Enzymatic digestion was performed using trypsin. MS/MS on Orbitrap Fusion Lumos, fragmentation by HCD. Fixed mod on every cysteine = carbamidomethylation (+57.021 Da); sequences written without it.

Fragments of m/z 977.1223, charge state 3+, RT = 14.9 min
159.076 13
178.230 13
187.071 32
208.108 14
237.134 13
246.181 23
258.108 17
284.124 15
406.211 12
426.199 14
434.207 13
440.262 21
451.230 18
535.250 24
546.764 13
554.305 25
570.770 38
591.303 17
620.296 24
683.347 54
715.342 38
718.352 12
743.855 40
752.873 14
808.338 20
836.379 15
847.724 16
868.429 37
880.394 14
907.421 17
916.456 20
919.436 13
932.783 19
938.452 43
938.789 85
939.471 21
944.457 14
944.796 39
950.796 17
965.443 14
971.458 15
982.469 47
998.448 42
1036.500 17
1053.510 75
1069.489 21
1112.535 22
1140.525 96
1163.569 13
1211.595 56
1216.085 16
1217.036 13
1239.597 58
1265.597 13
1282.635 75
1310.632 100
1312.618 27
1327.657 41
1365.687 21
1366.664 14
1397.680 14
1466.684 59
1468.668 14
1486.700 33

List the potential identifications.
GEATAERPGEAAVASS[+79.9663]PSKANGQENGHVK [very likely, 90%]; alternatively GEATAERPGEAAVAS[+79.9663]SPSKANGQENGHVK [long shot, 5%]

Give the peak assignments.
159.076 -> a2, 187.071 -> b2, 237.134 -> internal HV, 246.181 -> y2, 258.108 -> b3, 284.124 -> internal PGE, 406.211 -> y7^2+, 426.199 -> b9-H2O^2+, 440.262 -> y4, 535.250 -> b11^2+, 554.305 -> y5, 570.770 -> b12^2+, 591.303 -> y11^2+, 620.296 -> b13^2+, 683.347 -> y6, 715.342 -> b7, 868.429 -> y8, 944.457 -> p-H3PO4^3+, 944.796 -> p-H3PO4^3+ isotope, 965.443 -> y9-NH3, 982.469 -> y9, 998.448 -> b10, 1053.510 -> y10, 1069.489 -> b11, 1112.535 -> a12, 1140.525 -> b12, 1211.595 -> a13, 1239.597 -> b13, 1282.635 -> a14, 1310.632 -> b14, 1365.687 -> y13, 1397.680 -> b15, 1466.684 -> b16-H3PO4